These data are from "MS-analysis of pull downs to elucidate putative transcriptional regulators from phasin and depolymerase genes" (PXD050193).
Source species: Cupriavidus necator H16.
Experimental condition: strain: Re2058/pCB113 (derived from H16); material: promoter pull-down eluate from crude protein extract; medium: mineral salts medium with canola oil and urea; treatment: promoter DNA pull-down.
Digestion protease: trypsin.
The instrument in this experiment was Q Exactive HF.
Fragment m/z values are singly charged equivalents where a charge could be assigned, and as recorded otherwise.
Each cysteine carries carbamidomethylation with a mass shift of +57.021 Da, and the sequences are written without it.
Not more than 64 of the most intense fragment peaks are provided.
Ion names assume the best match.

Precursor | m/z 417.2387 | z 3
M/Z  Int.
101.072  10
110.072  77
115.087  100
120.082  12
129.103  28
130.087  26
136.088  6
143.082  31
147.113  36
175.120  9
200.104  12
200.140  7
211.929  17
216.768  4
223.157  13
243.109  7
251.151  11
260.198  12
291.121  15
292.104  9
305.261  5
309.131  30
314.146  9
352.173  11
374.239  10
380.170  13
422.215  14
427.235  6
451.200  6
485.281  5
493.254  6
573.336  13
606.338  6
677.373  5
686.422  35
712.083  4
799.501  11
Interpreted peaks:
m/z 147.113: y1
m/z 260.198: y2
m/z 374.239: y3
m/z 573.336: y5
m/z 686.422: y6
m/z 799.501: y7
m/z 143.082: b2
m/z 200.104: b3
m/z 314.146: b4
m/z 451.200: b5
m/z 677.373: b7
m/z 129.103: y1-H2O
m/z 130.087: y1-NH3
m/z 115.087: a2
m/z 223.157: int HI-CO
m/z 243.109: int QN
m/z 251.151: int HI
m/z 309.131: int GNH
m/z 380.170: int AGNH
m/z 422.215: int GNHI
m/z 101.072: Q immonium
m/z 110.072: H immonium
Candidate peptides:
1. AAGNHIIAQNLK (prob. 99%)
Modifications: none
Precursor error: +0.3 ppm
Cleavages seen: 9 of 11
Source protein: Succinate dehydrogenase flavoprotein subunit (sdhA, Q0K8F9)
Observed mass: 1248.694 Da